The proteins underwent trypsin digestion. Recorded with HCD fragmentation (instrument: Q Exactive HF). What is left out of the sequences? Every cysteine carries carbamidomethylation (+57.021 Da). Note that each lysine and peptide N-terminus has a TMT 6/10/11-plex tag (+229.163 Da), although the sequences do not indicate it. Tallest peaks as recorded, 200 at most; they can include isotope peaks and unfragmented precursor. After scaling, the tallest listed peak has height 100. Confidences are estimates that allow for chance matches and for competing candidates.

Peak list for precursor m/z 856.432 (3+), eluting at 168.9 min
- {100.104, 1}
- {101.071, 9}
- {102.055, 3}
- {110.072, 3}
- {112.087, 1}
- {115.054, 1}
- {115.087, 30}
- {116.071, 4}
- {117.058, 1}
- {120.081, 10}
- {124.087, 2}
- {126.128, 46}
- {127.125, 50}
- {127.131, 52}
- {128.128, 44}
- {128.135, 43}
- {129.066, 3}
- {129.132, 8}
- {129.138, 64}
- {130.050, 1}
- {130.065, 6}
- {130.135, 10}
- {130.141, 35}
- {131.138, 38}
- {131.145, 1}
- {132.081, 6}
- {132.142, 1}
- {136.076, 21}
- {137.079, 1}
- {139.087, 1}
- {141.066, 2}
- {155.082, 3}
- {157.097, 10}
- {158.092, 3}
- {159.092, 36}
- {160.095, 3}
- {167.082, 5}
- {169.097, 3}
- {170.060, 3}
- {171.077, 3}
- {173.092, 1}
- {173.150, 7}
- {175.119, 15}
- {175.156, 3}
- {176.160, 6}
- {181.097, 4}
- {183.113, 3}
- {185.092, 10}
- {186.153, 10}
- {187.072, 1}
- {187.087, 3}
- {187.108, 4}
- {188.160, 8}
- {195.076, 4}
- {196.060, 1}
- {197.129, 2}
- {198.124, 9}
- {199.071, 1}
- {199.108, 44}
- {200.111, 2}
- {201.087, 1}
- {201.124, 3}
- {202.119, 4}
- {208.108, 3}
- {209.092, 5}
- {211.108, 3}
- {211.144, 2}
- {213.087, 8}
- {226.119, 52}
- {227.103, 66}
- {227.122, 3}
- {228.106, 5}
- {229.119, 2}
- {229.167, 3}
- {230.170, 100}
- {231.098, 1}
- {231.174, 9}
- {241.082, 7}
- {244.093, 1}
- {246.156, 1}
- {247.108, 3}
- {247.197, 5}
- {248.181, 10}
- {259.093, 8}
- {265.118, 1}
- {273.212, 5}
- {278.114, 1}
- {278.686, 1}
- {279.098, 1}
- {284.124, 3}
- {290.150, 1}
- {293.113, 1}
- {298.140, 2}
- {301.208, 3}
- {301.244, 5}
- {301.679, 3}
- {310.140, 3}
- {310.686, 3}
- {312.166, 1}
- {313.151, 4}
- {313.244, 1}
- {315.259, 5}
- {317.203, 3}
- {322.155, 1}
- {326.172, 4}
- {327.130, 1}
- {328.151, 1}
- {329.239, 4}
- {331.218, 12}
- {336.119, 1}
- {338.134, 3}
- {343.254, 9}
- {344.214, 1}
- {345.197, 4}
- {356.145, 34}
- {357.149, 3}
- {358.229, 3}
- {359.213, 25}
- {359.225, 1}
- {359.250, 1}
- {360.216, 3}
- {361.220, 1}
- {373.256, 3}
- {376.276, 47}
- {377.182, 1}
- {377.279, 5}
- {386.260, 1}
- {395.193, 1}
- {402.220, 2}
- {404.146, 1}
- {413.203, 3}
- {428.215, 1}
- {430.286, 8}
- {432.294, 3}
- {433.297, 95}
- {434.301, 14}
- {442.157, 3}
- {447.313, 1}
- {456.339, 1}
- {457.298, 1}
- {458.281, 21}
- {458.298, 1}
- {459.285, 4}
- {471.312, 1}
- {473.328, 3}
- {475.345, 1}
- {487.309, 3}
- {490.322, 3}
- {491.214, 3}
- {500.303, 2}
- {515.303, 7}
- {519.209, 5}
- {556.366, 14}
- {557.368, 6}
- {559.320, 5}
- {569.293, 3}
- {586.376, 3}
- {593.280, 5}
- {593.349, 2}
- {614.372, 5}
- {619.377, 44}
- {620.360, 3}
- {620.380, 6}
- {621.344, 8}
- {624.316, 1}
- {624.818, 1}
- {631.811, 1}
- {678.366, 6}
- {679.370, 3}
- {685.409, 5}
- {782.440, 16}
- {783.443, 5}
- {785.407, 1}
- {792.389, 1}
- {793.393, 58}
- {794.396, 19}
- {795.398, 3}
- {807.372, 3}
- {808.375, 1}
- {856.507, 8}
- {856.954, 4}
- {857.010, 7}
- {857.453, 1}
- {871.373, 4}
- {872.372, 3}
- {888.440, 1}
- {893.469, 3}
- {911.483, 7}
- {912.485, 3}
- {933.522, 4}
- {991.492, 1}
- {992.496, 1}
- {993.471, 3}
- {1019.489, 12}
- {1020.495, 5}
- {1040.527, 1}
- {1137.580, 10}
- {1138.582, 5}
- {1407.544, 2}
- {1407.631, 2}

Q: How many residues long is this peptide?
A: Number of residues: 18.

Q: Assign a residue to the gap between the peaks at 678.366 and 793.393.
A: Measured gap 115.027 versus residue mass 115.027: a match to aspartate (D).

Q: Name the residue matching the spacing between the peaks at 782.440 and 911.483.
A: The spacing of 129.043 matches glutamate (E), whose residue mass is 129.043.

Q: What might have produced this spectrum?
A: EVYGDPEVSPQPEEYWGK
Match confidence: 99%

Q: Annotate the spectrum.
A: 101.071 -> imm(Q), 102.055 -> imm(E), 126.128 -> tag reporter, 127.125 -> tag reporter, 127.131 -> tag reporter, 128.128 -> tag reporter, 128.135 -> tag reporter, 129.132 -> tag reporter, 129.138 -> tag reporter, 130.135 -> tag reporter, 130.141 -> tag reporter, 131.138 -> tag reporter, 131.145 -> tag reporter, 132.142 -> tag reporter isotope, 136.076 -> imm(Y), 137.079 -> imm(Y) isotope, 159.092 -> imm(W), 160.095 -> imm(W) isotope, 230.170 -> tag ion, 231.174 -> tag ion isotope, 301.679 -> y3-NH3^2+, 313.151 -> SPQ internal, 326.172 -> PEV internal, 331.218 -> a1, 336.119 -> YGD internal, 338.134 -> PEE-H2O internal, 356.145 -> PEE internal, 357.149 -> PEE internal isotope, 359.213 -> b1, 359.250 -> y1-NH3, 360.216 -> b1 isotope, 361.220 -> b1 2nd isotope, 376.276 -> y1, 377.279 -> y1 isotope, 413.203 -> PEVS internal, 430.286 -> a2, 433.297 -> y2, 434.301 -> y2 isotope, 458.281 -> b2, 459.285 -> b2 isotope, 519.209 -> PEEY internal, 569.293 -> y7^2+, 593.349 -> a3, 619.377 -> y3, 620.380 -> y3 isotope, 621.344 -> b3, 624.316 -> y8-H2O^2+, 624.818 -> y8-H2O^2+ isotope, 678.366 -> b4, 679.370 -> b4 isotope, 782.440 -> y4, 783.443 -> y4 isotope, 793.393 -> b5, 794.396 -> b5 isotope, 795.398 -> b5 2nd isotope, 893.469 -> y5-H2O, 911.483 -> y5, 912.485 -> y5 isotope, 991.492 -> a7, 992.496 -> a7 isotope, 1019.489 -> b7, 1020.495 -> b7 isotope, 1040.527 -> y6, 1137.580 -> y7, 1138.582 -> y7 isotope